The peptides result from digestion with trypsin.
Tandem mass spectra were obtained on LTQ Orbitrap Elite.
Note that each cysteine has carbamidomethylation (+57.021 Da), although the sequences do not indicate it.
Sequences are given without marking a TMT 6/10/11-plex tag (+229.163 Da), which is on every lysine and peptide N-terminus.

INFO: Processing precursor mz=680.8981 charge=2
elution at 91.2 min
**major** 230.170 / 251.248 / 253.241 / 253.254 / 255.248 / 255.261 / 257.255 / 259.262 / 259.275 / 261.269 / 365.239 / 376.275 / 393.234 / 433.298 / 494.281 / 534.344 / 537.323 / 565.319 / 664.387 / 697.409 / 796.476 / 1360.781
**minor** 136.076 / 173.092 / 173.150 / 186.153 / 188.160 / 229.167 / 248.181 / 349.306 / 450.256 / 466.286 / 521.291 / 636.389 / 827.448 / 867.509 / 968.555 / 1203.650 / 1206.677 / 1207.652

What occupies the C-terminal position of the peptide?
Lysine (K)

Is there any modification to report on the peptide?
No, nothing to report.

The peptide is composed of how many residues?
8 residues long.

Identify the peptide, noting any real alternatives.
YTAVYTGK
Certainty: 99%

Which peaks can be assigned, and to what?
230.170	intact tag
565.319	b3
664.387	b4
697.409	y4
494.281	b2
393.234	b1
365.239	a1
534.344	y3
796.476	y5
537.323	a3
376.275	y1
433.298	y2
1360.781	precursor
827.448	b5
136.076	Imm-Y
466.286	a2
968.555	y7
636.389	a4
867.509	y6

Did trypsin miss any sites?
No missed sites.

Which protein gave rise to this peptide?
V-type H+-transporting ATPase S1 subunit (MGAL_10B088486, A0A8B6CFM7), residues 89 to 96.